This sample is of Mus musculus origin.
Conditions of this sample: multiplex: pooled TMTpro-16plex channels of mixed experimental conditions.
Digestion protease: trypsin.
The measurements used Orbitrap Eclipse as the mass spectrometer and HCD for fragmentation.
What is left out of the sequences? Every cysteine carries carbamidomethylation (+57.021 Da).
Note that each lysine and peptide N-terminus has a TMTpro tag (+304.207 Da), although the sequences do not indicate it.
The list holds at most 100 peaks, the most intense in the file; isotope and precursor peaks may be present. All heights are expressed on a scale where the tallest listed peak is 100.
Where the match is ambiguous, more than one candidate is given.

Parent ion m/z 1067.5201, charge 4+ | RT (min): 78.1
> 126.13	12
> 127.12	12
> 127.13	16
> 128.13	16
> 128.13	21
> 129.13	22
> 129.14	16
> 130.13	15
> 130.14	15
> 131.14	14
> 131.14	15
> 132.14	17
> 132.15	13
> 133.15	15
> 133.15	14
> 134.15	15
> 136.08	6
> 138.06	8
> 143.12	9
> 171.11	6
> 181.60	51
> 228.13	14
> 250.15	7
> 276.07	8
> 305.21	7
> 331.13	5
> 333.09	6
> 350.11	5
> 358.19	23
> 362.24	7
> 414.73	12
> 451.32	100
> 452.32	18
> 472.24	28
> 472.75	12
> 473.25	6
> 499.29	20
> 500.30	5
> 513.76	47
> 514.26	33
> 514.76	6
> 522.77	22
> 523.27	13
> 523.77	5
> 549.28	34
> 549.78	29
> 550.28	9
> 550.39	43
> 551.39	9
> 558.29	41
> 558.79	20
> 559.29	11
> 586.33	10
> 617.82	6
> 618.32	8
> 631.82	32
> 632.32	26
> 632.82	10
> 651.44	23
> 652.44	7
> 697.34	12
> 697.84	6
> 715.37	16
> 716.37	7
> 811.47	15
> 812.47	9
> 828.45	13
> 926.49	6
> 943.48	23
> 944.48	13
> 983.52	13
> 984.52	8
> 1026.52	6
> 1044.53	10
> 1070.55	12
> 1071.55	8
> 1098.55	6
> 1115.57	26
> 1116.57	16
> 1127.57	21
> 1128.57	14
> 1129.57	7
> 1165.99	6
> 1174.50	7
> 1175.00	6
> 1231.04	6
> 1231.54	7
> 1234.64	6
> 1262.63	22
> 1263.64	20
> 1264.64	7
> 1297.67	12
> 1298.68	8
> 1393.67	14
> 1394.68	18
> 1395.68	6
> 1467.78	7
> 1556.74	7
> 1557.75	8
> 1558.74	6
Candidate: GHSELDTAFMYCDGQSENILGGLGLGLGSGDCTVK (prob. 99%)
Formula: C169[13C]14H290N44[15N]4O62S3; Calculated mass: 4266.0528 Da; Share of listed intensity explained: 92%; Bond coverage: 21 of 34; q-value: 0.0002; Source protein: Aflatoxin B1 aldehyde reductase member 2 (Akr7a2, Q8CG76); Protein positions: 75-109
Fragment annotation: tag reporter (126.13) | tag reporter (127.12) | tag reporter (127.13) | tag reporter (128.13) | tag reporter (128.13) | tag reporter (129.13) | tag reporter (129.14) | tag reporter (130.13) | tag reporter (130.14) | tag reporter (131.14) | tag reporter (131.14) | tag reporter (132.14) | tag reporter (132.15) | tag reporter (133.15) | tag reporter (133.15) | tag reporter (134.15) | Y immonium (136.08) | int. LG-28 (143.12) | int. LG (171.11) | int. NI (228.13) | b2(2+) (250.15) | int. CD (276.07) | intact tag (305.21) | int. SEN (331.13) | int. CDG (333.09) | b4(2+) (358.19) | b1 (362.24) | b5(2+) (414.73) | y1 (451.32) | y1 M+1 (452.32) | b6(2+) (472.24) | b6(2+) M+1 (472.75) | b6(2+) M+2 (473.25) | b2 (499.29) | b2 M+1 (500.30) | b7-18(2+) (513.76) | b7-18(2+) M+1 (514.26) | b7-18(2+) M+2 (514.76) | b7(2+) (522.77) | b7(2+) M+1 (523.27) | b7(2+) M+2 (523.77) | b8-18(2+) (549.28) | b8-18(2+) M+1 (549.78) | b8-18(2+) M+2 (550.28) | y2 (550.39) | y2 M+1 (551.39) | b8(2+) (558.29) | b8(2+) M+1 (558.79) | b8(2+) M+2 (559.29) | b3 (586.33) | b9(2+) (631.82) | b9(2+) M+1 (632.32) | b9(2+) M+2 (632.82) | y3 (651.44) | y3 M+1 (652.44) | b10(2+) (697.34) | b10(2+) M+1 (697.84) | b4 (715.37) | b4 M+1 (716.37) | y4 (811.47) | y4 M+1 (812.47) | b5 (828.45) | y5 (926.49) | b6 (943.48) | b6 M+1 (944.48) | y6 (983.52) | y6 M+1 (984.52) | b7-18 (1026.52) | b7 (1044.53) | y7 (1070.55) | y7 M+1 (1071.55) | b8 (1115.57) | b8 M+1 (1116.57) | y8 (1127.57) | y8 M+1 (1128.57) | y8 M+2 (1129.57) | a9 (1234.64) | b9 (1262.63) | b9 M+1 (1263.64) | b9 M+2 (1264.64) | y10 (1297.67) | y10 M+1 (1298.68) | b10 (1393.67) | b10 M+1 (1394.68) | b10 M+2 (1395.68) | y12 (1467.78) | b11 (1556.74) | b11 M+1 (1557.75) | b11 M+2 (1558.74)